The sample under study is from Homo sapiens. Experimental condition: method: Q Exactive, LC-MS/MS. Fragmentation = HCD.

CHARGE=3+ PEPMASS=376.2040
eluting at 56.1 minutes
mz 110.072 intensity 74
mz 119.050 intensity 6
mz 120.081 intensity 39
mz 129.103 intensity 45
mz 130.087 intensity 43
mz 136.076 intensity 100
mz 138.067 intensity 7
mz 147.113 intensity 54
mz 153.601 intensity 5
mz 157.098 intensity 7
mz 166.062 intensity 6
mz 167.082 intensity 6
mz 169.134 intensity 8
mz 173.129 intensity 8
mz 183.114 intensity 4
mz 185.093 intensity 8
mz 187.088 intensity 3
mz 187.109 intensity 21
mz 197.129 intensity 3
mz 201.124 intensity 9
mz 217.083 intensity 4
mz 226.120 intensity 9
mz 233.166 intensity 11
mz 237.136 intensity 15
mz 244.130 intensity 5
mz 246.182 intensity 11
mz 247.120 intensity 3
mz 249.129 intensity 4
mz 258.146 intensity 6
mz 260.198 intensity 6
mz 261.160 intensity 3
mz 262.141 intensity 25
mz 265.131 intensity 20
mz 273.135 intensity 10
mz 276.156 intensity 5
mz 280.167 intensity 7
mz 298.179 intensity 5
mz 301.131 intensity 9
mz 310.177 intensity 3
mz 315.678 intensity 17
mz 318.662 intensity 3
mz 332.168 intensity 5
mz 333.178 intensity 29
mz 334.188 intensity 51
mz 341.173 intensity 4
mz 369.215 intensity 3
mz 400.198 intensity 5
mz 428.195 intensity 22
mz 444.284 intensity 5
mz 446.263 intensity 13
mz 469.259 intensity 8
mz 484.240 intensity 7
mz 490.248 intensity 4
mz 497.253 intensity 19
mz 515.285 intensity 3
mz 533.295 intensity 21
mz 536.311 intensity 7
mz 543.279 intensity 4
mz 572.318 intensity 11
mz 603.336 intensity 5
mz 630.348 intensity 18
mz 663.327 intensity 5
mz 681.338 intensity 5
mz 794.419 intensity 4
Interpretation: PVHYPSLADK
Posterior probability: 0.99
Formula: C52H79N13O15 | Share of listed intensity explained: 75% | From protein: Aldehyde oxidase (AOX1, Q06278) | Protein positions: 539-548 | Precursor neutral mass: 1125.590 Da
Ion assignments: immonium H = 110.072; y1-H2O+ = 129.103; y1-NH3+ = 130.087; immonium Y = 136.076; y1+ = 147.113; internal PS-CO = 157.098; internal PS-H2O = 167.082; a2+ = 169.134; internal SL-CO = 173.129; internal SL-H2O = 183.114; internal PS = 185.093; b2+ = 197.129; internal SL = 201.124; internal VH = 237.136; y2-H2O+ = 244.130; b4++ = 249.129; y5-H2O++ = 258.146; y2+ = 262.141; internal HY-CO = 273.135; internal PSL-H2O = 280.167; internal PSL = 298.179; internal HY = 301.131; y6++ = 315.678; b6-H2O++ = 332.168; y3+ = 333.178; b3+ = 334.188; b6++ = 341.173; internal PSLA = 369.215; internal VHY = 400.198; y4+ = 446.263; a4+ = 469.259; internal PSLAD = 484.240; b4+ = 497.253; y5-H2O+ = 515.285; y5+ = 533.295; y6+ = 630.348; b6-H2O+ = 663.327; b6+ = 681.338; b7+ = 794.419